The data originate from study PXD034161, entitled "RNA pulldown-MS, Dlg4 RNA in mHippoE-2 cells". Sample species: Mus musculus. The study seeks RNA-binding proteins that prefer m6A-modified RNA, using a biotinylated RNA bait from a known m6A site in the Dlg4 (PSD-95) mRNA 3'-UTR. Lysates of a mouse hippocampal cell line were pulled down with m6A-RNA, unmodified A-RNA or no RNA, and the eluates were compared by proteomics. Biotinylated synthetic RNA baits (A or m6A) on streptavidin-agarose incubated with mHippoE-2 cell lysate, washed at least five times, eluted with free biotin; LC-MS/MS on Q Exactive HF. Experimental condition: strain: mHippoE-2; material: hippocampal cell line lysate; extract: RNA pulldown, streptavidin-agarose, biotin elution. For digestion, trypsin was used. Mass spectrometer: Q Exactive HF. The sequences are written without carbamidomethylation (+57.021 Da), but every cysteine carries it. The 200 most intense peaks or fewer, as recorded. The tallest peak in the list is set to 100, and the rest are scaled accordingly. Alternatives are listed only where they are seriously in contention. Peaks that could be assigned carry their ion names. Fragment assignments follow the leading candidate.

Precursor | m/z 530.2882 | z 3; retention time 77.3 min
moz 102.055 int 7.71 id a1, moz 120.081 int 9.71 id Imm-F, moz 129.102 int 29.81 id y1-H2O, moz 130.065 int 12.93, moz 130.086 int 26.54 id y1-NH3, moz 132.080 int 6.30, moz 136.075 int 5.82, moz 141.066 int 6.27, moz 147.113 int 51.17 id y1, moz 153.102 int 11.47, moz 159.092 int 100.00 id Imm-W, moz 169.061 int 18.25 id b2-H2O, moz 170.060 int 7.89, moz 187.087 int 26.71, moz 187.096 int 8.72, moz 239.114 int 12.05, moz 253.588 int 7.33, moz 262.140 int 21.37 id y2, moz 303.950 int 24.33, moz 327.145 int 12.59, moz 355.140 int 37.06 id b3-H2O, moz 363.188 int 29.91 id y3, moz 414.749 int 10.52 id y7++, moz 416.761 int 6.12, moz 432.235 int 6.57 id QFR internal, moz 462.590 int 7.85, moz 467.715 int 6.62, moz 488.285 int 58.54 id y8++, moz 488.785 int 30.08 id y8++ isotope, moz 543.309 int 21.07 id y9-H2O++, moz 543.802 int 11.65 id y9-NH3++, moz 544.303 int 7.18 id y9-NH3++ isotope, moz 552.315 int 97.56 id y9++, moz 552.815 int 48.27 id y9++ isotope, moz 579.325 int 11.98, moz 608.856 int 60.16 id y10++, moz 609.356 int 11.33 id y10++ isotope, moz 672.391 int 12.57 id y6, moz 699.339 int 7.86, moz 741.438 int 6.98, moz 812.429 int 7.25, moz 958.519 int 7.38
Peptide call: EGWLQFRPLVTDK
Match confidence: confident, 99%
Alternatives: none
Mods: none | Molecular formula: C74H113N19O20 | Monoisotopic mass: 1587.8409 Da | Matched intensity: 78% | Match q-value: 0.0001 | Species: Mus musculus | Precursor neutral mass: 1587.843 Da